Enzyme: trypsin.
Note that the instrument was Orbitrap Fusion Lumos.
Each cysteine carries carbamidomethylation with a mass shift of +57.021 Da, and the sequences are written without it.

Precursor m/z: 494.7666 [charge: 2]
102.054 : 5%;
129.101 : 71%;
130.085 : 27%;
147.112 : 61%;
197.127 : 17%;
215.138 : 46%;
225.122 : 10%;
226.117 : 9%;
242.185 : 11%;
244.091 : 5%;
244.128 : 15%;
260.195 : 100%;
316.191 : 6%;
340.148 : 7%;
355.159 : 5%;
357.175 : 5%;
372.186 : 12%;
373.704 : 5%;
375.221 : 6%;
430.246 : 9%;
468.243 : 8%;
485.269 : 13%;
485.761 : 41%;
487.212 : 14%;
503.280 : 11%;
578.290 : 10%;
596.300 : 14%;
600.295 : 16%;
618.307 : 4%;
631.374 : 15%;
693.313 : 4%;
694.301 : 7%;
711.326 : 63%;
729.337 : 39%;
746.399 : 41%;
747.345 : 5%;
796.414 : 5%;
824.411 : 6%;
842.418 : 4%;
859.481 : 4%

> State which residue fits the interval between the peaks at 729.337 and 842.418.
A gap of 113.081 fits leucine or isoleucine (L/I), residue mass 113.084.

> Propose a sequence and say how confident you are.
ELDKQDIK 99%

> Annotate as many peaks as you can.
147.112 y1 | 260.195 y2 | 375.221 y3 | 503.280 y4 | 631.374 y5 | 316.191 y5^2 | 746.399 y6 | 373.704 y6^2 | 859.481 y7 | 430.246 y7^2 | 729.337 b6 | 842.418 b7 | 129.101 y1-18 | 130.085 y1-17 | 242.185 y2-18 | 485.269 y4-18 | 225.122 b2-18 | 340.148 b3-18 | 468.243 b4-18 | 596.300 b5-18 | 711.326 b6-18 | 824.411 b7-18 | 102.054 a1 | 215.138 a2 | 485.761 parent-18^2 | 244.091 internal QD | 244.128 internal DK | 357.175 internal QDI | 372.186 internal DKQ | 487.212 internal DKQD

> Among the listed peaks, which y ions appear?
y1, y2, y3, y4, y5, y6 and y7.

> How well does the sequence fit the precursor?
The deviation from the calculated m/z of 494.7691 is -5.1 ppm.

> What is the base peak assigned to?
You are looking at y2 at m/z 260.195, which corresponds to the last 2 residues (IK), charge 1+.

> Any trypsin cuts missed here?
1 left uncut: after K4.